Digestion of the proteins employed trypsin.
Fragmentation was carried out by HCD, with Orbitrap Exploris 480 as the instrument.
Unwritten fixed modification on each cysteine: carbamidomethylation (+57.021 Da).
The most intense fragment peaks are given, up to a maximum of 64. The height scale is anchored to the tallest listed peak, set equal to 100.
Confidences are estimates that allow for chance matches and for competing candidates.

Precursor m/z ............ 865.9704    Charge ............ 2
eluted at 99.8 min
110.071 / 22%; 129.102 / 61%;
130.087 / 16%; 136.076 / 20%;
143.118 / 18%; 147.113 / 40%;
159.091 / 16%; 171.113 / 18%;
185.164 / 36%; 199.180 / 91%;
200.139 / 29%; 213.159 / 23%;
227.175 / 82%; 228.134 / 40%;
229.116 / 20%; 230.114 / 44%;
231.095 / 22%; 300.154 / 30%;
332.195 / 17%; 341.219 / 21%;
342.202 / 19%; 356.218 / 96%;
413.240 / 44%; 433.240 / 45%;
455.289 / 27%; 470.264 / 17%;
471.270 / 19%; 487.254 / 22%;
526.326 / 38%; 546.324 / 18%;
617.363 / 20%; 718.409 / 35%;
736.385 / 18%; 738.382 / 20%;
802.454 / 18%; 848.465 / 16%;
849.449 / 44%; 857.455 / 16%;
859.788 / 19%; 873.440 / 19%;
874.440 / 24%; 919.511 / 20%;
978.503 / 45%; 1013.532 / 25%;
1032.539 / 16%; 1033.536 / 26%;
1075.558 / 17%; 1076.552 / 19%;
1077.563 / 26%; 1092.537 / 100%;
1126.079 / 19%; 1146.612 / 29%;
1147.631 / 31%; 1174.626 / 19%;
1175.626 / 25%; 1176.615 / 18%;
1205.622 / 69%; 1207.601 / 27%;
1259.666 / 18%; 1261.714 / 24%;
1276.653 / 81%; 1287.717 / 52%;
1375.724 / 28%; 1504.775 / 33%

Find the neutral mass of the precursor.
Multiplying (m/z − 1.00728) by 2 gives a neutral mass of 1729.926 Da.

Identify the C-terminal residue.
Lysine [K].

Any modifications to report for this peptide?
Modifications to report: none.

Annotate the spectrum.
[(147.113, "y1"), (332.195, "y3"), (433.240, "y4"), (546.324, "y5"), (617.363, "y6"), (718.409, "y7"), (849.449, "y8"), (978.503, "y9"), (1092.537, "y10"), (1205.622, "y11"), (1276.653, "y12"), (1375.724, "y13"), (1504.775, "y14"), (227.175, "b2"), (356.218, "b3"), (455.289, "b4"), (526.326, "b5"), (1013.532, "b9"), (129.102, "y1-H2O"), (130.087, "y1-NH3"), (199.180, "a2"), (857.455, "p-NH3^2"), (143.118, "int(VA-CO)"), (171.113, "int(VA)"), (200.139, "int(IN-CO)"), (228.134, "int(IN)"), (229.116, "int(EV)"), (300.154, "int(EVA)"), (342.202, "int(IEV)"), (413.240, "int(IEVA)")]

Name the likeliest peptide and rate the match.
IIEVAINEMTAITGQK
Match probability: 99%

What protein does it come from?
Large ribosomal subunit protein uL5 (rplE, Q8A488, Bacteroides thetaiotaomicron), residues 52 to 67 (shared; other genes: 2).